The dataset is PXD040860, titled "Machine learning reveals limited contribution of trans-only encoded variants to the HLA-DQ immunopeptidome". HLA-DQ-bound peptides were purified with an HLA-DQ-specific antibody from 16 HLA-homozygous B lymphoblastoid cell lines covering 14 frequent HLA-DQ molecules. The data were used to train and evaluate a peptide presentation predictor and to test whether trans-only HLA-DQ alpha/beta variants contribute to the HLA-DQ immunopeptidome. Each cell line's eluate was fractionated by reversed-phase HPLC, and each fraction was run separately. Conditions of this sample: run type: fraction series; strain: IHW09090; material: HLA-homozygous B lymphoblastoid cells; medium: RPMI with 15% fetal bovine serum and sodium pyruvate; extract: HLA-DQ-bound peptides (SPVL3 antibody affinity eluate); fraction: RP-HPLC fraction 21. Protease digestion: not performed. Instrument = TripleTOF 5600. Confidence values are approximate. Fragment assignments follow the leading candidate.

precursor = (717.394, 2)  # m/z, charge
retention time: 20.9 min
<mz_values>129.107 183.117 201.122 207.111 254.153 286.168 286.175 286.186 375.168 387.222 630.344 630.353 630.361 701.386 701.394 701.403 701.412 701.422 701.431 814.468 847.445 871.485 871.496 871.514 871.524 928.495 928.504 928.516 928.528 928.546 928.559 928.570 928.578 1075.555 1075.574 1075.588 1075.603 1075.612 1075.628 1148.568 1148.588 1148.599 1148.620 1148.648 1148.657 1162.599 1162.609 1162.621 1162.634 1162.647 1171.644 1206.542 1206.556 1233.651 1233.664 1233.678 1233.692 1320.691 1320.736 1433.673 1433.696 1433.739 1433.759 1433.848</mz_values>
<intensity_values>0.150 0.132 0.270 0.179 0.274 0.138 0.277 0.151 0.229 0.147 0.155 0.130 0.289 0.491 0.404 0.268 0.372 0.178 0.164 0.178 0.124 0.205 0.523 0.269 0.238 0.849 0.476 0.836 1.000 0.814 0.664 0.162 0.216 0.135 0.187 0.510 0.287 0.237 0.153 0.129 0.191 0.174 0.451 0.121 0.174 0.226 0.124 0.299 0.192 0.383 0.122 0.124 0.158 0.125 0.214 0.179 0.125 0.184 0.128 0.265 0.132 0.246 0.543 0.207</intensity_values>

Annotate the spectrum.
286.175 -> y3+ | 387.222 -> y4+ | 630.353 -> y6+ | 701.394 -> y7+ | 814.468 -> y8+ | 871.496 -> y9+ | 928.516 -> y10+ | 1075.588 -> y11+ | 1162.621 -> y12+ | 1233.664 -> y13+ | 1320.691 -> y14+ | 201.122 -> b2+ | 1148.599 -> b12+ | 254.153 -> b3-H2O+

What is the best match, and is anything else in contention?
ISASFGGLASRTPAV
Confidence in the match: 99%

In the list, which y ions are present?
y3, y4, y6, y7, y8, y9, y10, y11, y12, y13 and y14.

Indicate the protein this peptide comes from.
Glutathione synthetase (GSS, P48637), residues 148 to 162.

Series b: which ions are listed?
b2 and b12.

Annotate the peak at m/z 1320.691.
m/z 1320.691 represents y14+, namely the last 14 residues (SASFGGLASRTPAV), charge 1+.